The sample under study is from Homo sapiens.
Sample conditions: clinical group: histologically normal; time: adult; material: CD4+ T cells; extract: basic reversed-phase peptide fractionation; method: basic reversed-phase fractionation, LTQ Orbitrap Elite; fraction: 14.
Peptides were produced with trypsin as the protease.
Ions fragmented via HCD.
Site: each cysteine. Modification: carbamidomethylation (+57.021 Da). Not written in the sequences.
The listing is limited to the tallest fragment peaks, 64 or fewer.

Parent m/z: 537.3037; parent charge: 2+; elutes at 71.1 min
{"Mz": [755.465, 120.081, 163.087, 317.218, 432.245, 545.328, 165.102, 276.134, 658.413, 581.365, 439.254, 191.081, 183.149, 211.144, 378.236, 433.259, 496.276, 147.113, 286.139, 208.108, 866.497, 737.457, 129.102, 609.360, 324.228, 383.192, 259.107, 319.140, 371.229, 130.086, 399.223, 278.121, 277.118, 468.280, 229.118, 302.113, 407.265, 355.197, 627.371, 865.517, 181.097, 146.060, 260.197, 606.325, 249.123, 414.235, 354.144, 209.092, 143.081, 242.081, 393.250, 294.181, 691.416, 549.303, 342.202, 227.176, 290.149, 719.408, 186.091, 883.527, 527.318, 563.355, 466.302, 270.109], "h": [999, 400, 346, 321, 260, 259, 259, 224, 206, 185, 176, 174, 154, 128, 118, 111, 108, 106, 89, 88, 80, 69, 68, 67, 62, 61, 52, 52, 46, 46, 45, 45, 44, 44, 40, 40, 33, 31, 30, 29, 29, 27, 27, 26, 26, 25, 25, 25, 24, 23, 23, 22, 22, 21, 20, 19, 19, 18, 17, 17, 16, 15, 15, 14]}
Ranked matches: {"[+43.0058]-FQPLLDGLK": 0.99}
Modified residues: carbamylation on the N-terminus
Monoisotopic mass: 1072.5917 Da
Error: +1.1 ppm
Observed mass: 1072.593 Da
Fragment annotation: 755.465 -> y7, 120.081 -> F immonium, 163.087 -> a1, 317.218 -> y3, 432.245 -> y4, 545.328 -> y5, 658.413 -> y6, 439.254 -> PLLD internal, 191.081 -> b1, 183.149 -> PL-CO internal, 211.144 -> PL internal, 378.236 -> y7++, 433.259 -> y8-H2O++, 496.276 -> PLLDG internal, 147.113 -> y1, 286.139 -> LDG internal, 866.497 -> y8-NH3, 737.457 -> y7-H2O, 129.102 -> y1-H2O, 609.360 -> PLLDGL internal, 324.228 -> PLL internal, 319.140 -> b2, 130.086 -> y1-NH3, 399.223 -> LLDG internal, 229.118 -> LD internal, 302.113 -> b2-NH3, 865.517 -> y8-H2O, 260.197 -> y2, 414.235 -> y4-H2O, 342.202 -> LLD internal, 227.176 -> LL internal, 883.527 -> y8, 527.318 -> y5-H2O